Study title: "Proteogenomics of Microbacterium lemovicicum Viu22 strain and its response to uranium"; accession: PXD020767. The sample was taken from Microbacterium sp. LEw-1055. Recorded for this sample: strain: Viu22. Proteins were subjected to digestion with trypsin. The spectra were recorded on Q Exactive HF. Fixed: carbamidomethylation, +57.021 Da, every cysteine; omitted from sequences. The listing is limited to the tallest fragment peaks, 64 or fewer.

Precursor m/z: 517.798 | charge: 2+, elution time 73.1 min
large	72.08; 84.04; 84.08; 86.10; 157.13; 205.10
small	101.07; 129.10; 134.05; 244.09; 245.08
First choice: KIFSILAQD
Chance of being right: 60%
Alternatives: n/a
Peak annotations: 134.05 = y1, 244.09 = y2-H2O, 245.08 = y2-NH3, 84.04 = immonium Q-NH3, 84.08 = immonium K-NH3, 86.10 = immonium L/I, 101.07 = immonium Q